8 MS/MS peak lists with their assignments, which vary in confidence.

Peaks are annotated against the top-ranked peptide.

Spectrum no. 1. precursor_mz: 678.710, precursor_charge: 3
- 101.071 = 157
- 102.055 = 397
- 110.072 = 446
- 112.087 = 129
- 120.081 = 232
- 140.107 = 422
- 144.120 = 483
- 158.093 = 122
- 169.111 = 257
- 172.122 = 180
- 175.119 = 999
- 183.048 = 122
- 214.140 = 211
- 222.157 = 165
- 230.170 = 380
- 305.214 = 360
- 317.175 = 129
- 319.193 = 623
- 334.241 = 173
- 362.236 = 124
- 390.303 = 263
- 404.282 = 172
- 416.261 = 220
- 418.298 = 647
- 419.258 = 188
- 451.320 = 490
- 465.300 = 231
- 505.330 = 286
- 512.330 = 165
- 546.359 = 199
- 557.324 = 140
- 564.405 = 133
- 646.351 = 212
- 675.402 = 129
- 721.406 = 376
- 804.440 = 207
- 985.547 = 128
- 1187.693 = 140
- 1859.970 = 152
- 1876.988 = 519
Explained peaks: 101.071 -> imm Q; 102.055 -> imm E; 112.087 -> imm R-NH3; 158.093 -> y1-NH3; 175.119 -> y1; 305.214 -> cleaved tag; 390.303 -> a1; 416.261 -> y3; 418.298 -> b1; 546.359 -> b2; 646.351 -> y5; 675.402 -> b3; 804.440 -> b4; 985.547 -> y8-NH3
Assignment: (tmtpro)-LQEEVESLRTELQR 99%

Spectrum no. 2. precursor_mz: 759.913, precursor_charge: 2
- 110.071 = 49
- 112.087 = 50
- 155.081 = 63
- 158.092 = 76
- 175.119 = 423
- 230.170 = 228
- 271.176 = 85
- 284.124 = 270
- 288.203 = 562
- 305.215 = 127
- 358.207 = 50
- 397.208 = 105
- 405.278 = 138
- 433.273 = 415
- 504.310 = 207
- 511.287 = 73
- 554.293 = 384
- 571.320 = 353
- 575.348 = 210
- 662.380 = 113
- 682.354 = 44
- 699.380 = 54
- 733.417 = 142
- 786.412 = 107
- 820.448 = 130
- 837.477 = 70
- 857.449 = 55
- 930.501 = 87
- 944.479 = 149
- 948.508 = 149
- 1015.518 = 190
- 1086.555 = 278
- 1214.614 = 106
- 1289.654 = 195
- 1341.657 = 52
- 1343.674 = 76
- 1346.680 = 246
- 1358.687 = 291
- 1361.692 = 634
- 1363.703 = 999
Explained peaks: 112.087 -> imm R-NH3; 155.081 -> internal-PG; 158.092 -> y1-NH3; 175.119 -> y1; 271.176 -> y2-NH3; 284.124 -> internal-PGE; 288.203 -> y2; 305.215 -> cleaved tag; 397.208 -> internal-PGEL; 405.278 -> a1; 433.273 -> b1; 504.310 -> b2; 554.293 -> y5-NH3; 571.320 -> y5; 575.348 -> b3; 662.380 -> b4; 682.354 -> y6-NH3; 699.380 -> y6; 733.417 -> b5; 786.412 -> y7; 820.448 -> b6; 857.449 -> y8; 930.501 -> b7-H2O; 944.479 -> y9; 948.508 -> b7; 1015.518 -> y10; 1086.555 -> y11
Assignment: (tmtpro)-QAASASQPGELR 99%

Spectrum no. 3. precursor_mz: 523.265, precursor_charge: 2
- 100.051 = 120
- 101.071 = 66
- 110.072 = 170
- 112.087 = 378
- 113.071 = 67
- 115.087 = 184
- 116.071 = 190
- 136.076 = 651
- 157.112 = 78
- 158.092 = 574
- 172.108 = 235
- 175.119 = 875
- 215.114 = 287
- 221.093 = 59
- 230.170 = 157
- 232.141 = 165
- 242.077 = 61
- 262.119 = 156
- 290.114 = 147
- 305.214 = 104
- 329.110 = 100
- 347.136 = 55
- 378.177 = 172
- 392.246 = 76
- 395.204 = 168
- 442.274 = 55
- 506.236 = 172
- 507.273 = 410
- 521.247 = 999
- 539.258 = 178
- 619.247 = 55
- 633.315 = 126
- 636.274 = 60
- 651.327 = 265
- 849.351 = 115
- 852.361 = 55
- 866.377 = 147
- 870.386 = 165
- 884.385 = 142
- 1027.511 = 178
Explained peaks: 112.087 -> imm R-NH3; 136.076 -> imm Y; 158.092 -> y1-NH3; 175.119 -> y1; 215.114 -> y2-NH3; 221.093 -> internal-GY; 232.141 -> y2; 305.214 -> cleaved tag; 378.177 -> y3-NH3; 392.246 -> b1; 395.204 -> y3; 507.273 -> b2; 521.247 -> y5-H2O; 539.258 -> y5; 633.315 -> b4-H2O; 636.274 -> y6-H2O; 651.327 -> b4
Assignment: (tmtpro)-SDSGYGR 60%; or (tmtpro)-SDSYGGR 15%; or none of these 25%
Two adjacent residues could be the other way round.

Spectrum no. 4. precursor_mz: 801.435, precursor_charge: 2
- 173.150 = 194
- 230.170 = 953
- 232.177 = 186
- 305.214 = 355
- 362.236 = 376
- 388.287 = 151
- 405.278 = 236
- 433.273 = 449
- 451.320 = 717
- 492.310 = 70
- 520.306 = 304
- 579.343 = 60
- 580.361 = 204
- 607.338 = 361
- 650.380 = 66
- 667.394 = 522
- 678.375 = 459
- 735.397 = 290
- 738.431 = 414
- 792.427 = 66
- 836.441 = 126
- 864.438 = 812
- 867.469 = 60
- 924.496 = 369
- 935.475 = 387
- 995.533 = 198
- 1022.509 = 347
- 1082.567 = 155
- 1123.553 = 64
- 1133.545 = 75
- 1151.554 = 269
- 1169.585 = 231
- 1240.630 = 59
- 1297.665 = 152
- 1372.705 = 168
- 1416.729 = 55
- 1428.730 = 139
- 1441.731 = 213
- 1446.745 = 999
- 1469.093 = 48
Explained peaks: 305.214 -> cleaved tag; 362.236 -> b1; 405.278 -> a2; 433.273 -> b2; 451.320 -> y1; 492.310 -> a3; 520.306 -> b3; 579.343 -> a4; 580.361 -> y2; 607.338 -> b4; 650.380 -> a5; 667.394 -> y3; 678.375 -> b5; 735.397 -> b6; 738.431 -> y4; 792.427 -> precursor-H2O 2+; 836.441 -> a7; 864.438 -> b7; 867.469 -> y5; 924.496 -> y6; 935.475 -> b8; 995.533 -> y7; 1022.509 -> b9; 1082.567 -> y8; 1123.553 -> a10; 1133.545 -> b10-H2O; 1151.554 -> b10; 1240.630 -> y10
Assignment: (tmtpro)-GASSAGEASEK(tmtpro) 99%

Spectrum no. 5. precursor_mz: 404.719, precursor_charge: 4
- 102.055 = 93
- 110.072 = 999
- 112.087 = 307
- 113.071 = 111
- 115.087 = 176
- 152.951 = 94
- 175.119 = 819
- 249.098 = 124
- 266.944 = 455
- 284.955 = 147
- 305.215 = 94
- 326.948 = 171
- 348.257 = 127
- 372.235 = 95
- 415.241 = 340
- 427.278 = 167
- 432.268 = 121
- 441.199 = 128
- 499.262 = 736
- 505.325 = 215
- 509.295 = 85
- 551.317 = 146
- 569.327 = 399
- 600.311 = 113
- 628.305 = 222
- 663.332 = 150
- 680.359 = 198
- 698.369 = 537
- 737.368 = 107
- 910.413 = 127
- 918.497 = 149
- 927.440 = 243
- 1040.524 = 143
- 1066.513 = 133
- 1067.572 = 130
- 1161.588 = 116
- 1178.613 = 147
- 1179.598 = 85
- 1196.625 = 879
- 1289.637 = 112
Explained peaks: 102.055 -> imm E; 110.072 -> imm H; 112.087 -> imm R-NH3; 175.119 -> y1; 305.215 -> cleaved tag; 415.241 -> y3-NH3; 432.268 -> y3; 499.262 -> internal-LRND; 551.317 -> y4-H2O; 569.327 -> y4; 680.359 -> y5-H2O; 698.369 -> y5; 910.413 -> y7-NH3; 918.497 -> b5; 927.440 -> y7; 1066.513 -> y8-NH3; 1178.613 -> y9-H2O; 1179.598 -> y9-NH3; 1196.625 -> y9
Assignment: (tmtpro)-DLRNDEHTRR 99%

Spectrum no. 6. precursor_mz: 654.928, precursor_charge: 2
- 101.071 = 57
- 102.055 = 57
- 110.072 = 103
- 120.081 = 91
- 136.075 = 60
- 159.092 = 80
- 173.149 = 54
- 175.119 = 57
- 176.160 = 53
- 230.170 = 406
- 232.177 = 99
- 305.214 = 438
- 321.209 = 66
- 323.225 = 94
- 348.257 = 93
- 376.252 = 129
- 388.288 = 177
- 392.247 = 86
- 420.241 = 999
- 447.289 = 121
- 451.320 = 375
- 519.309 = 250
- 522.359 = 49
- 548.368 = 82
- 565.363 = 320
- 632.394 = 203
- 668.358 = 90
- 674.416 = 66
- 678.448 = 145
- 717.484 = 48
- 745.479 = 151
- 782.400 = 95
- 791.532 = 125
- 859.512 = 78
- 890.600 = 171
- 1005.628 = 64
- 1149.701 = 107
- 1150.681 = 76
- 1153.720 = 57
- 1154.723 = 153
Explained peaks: 305.214 -> cleaved tag; 348.257 -> a1; 376.252 -> b1; 447.289 -> b2; 451.320 -> y1; 522.359 -> y2; 674.416 -> b4
Assignment: (tmtpro)-AAINLAK(tmtpro) 90%

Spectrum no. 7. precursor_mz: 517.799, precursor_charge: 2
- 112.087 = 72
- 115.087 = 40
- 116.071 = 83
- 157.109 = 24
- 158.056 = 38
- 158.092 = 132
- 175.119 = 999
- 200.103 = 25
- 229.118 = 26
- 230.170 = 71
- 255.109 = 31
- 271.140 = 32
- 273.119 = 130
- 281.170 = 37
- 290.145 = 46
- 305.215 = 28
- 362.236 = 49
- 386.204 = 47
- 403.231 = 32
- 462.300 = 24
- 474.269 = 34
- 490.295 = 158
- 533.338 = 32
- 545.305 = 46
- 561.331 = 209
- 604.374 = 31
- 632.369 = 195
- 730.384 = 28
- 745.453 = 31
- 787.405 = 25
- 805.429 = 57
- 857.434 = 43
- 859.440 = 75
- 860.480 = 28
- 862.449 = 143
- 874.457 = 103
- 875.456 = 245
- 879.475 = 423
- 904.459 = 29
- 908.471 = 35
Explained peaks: 112.087 -> imm R-NH3; 157.109 -> y1-H2O; 158.092 -> y1-NH3; 175.119 -> y1; 200.103 -> internal-QA; 229.118 -> internal-LD; 271.140 -> internal-QAA; 273.119 -> y2-NH3; 290.145 -> y2; 305.215 -> cleaved tag; 362.236 -> b1; 386.204 -> y3-NH3; 403.231 -> y3; 462.300 -> a2; 474.269 -> y4; 490.295 -> b2; 533.338 -> a3; 545.305 -> y5; 561.331 -> b3; 604.374 -> a4; 632.369 -> b4; 745.453 -> b5; 860.480 -> b6
Assignment: (tmtpro)-GQAALDR 99%

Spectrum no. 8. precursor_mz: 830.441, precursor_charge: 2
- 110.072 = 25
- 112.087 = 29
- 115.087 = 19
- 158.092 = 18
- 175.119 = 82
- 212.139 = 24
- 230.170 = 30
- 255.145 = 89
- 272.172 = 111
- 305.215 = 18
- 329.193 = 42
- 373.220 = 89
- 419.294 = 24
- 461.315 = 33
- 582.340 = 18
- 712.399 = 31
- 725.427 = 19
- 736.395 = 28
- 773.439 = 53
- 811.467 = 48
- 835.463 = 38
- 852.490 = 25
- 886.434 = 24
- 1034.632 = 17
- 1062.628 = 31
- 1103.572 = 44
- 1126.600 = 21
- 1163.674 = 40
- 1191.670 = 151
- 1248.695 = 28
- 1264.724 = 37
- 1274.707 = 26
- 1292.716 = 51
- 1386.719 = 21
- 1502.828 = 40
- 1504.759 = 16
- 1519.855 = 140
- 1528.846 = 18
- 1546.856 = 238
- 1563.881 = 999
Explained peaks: 110.072 -> imm H; 112.087 -> imm R-NH3; 158.092 -> y1-NH3; 175.119 -> y1; 255.145 -> y2-NH3; 272.172 -> y2; 305.215 -> cleaved tag; 886.434 -> b5; 1126.600 -> y9
Assignment: (tmtpro)-NDSQHLFIEPR 90%

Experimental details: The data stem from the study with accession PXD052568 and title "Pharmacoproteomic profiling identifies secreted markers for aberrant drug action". Sample organism: Homo sapiens. The study profiled the effects of 46 drugs and 8 tool compounds with different levels of liver-injury concern on the secretome of HepaRG hepatocyte-like cells, using TMT-based proteomics. Intracellular thermal proteome profiling was used to link dysregulated mechanisms to extracellular markers. Secretome or cell samples prepared by SP3 with trypsin/LysC digestion, TMT or TMTpro labelling, and high-pH reversed-phase fractionation. Nano-LC C18 (50 cm) separation, data-dependent HCD on Q Exactive or Orbitrap Fusion Lumos. The digesting enzyme was trypsin.